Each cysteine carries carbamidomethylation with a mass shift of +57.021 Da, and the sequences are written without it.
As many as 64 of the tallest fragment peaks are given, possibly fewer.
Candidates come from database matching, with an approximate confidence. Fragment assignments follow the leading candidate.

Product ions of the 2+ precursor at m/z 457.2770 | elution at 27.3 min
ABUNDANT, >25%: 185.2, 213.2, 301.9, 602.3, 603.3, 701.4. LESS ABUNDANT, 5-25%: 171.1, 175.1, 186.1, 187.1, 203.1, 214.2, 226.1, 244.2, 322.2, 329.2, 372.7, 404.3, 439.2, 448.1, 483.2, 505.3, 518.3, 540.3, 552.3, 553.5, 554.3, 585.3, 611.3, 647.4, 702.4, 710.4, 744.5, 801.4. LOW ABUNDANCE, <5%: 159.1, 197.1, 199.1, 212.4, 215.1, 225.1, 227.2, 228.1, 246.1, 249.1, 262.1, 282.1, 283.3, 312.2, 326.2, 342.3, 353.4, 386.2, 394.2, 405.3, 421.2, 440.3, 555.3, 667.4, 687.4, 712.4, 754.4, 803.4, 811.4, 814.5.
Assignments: 175.1 -> y1 | 185.2 -> a2 | 213.2 -> b2 | 244.2 -> y5-H2O++ | 301.9 -> y6++ | 312.2 -> b3 | 386.2 -> y4-H2O | 404.3 -> y4 | 505.3 -> y5 | 585.3 -> y6-NH3 | 602.3 -> y6 | 603.3 -> y6 13C | 611.3 -> b6 | 701.4 -> y7 | 702.4 -> y7 13C | 814.5 -> y8
Possible identities:
1. VLVPTTGAR (prob. 0.99)
Mods: none
Formula: C40H72N12O12
Theoretical neutral mass: 912.5393 Da
Precursor mass error: +0.2 ppm
Explained intensity: 57%
Cleavages seen: 7 of 8
Stretches of unproven order: G7-A8

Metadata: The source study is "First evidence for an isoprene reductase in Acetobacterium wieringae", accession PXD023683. The sample: organism: enrichment culture (Acetobacterium wieringae and Comamonas sp.); material: cells; medium: H2/bicarbonate minimal medium; treatment: isoprene; time: 10 days. Digested with trypsin. Acquired on Orbitrap Fusion Lumos with HCD. The fragment scans are low resolution (about ±0.5 m/z).